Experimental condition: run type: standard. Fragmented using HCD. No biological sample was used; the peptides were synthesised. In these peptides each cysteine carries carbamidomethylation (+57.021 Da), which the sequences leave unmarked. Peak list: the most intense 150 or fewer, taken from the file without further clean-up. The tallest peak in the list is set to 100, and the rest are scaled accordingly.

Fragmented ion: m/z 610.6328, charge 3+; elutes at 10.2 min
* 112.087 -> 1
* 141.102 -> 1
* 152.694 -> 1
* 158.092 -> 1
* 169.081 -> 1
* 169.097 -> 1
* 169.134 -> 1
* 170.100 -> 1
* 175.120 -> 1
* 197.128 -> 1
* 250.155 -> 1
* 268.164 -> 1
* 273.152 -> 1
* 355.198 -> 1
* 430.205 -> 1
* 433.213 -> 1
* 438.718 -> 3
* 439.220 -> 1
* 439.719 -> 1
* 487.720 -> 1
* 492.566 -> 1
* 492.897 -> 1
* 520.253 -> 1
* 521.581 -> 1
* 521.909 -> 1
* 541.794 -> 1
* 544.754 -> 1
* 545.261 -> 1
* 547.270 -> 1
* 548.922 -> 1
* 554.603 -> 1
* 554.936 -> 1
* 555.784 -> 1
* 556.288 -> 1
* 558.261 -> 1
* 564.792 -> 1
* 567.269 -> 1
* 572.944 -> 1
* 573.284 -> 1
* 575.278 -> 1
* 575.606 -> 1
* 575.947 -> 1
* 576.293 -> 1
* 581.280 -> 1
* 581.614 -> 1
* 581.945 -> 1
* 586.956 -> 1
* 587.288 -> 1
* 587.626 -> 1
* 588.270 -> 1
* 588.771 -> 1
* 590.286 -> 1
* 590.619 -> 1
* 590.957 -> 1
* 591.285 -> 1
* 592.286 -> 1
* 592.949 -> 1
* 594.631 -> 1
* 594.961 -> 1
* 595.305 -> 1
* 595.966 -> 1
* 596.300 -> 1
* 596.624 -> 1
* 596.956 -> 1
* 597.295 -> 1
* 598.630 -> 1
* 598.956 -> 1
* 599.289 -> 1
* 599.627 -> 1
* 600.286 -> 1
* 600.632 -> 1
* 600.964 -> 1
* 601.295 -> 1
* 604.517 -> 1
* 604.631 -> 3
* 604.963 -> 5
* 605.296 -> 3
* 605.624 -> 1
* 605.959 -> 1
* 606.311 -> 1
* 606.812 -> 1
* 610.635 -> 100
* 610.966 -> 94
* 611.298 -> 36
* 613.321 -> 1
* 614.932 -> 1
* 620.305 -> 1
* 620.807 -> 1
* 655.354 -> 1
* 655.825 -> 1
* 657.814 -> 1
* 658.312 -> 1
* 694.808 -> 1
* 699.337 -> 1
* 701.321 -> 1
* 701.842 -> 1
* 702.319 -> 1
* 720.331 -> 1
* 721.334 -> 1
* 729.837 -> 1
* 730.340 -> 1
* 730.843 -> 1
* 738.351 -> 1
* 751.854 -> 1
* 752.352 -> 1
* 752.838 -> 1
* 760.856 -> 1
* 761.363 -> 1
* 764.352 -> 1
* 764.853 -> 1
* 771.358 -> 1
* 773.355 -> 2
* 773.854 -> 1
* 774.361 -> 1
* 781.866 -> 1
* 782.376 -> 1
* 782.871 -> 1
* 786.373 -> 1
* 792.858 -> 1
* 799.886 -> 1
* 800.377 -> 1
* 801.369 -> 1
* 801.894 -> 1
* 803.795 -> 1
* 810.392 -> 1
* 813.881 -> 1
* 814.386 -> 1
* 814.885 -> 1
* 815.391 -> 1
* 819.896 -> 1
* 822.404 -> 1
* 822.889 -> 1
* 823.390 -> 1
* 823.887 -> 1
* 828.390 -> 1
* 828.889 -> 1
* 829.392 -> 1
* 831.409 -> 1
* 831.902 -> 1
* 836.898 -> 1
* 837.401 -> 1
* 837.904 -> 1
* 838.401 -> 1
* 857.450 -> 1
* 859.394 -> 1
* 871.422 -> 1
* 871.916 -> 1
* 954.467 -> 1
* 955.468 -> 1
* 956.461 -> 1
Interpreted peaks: 610.635 precursor+++, 610.966 precursor+++ isotope, 611.298 precursor+++ 2nd isotope, 604.963 precursor-NH3+++, 604.631 precursor-H2O+++, 438.718 y9++, 605.296 precursor-NH3+++ isotope, 773.355 y16-NH3++, 773.854 y16-NH3++ isotope, 822.889 y17-NH3++, 439.220 y9++ isotope, 954.467 b10, 823.390 y17-NH3++ isotope, 586.956 y18+++, 587.288 y18+++ isotope, 169.097 b2, 729.837 y15-NH3++, 828.390 b18++, 828.889 b18++ isotope, 141.102 a2, 588.270 y12++, 774.361 y16-NH3++ 2nd isotope, 591.285 y7, 555.784 b11++, 720.331 y8, 955.468 b10 isotope, 730.340 y15-NH3++ isotope, 556.288 b11++ isotope, 169.134 int. PV-CO, 823.887 y17-NH3++ 2nd isotope, 175.120 y1, 587.626 y18+++ 2nd isotope, 871.422 y18-NH3++, 544.754 y11++, 620.305 b12++, 520.253 y6, 620.807 b12++ isotope, 268.164 b3, 588.771 y12++ isotope, 831.409 y17++, 197.128 int. PV, 701.321 y14-NH3++, 781.866 y16++, 158.092 y1-NH3, 721.334 y8 isotope, 871.916 y18-NH3++ isotope, 655.354 b7, 433.213 y5, 730.843 y15-NH3++ 2nd isotope, 829.392 b18++ 2nd isotope, 439.719 y9++ 2nd isotope, 554.936 y17+++ isotope, 355.198 b4, 799.886 b17++, 655.825 b13++, 738.351 y15++, 699.337 b14++, 521.581 y16+++, 112.087 Imm-R-NH3, 545.261 y11++ isotope, 592.286 y7 isotope, 657.814 y13-NH3++, 487.720 y10-NH3++, 554.603 y17+++, 771.358 b16++, 430.205 y9-NH3++, 547.270 b11-NH3++, 859.394 y9-NH3, 250.155 b3-H2O, 822.404 b9-NH3, 170.100 b2 isotope, 658.312 y13-NH3++ isotope
Likeliest peptide: APVSGSRSPDREASGSGGR
Estimated confidence: 0.99
PTMs: none
Molecular formula: C71H120N28O29
Theoretical neutral mass: 1828.8776 Da
Precursor mass error: -0.6 ppm
Cleavages seen: 14 of 18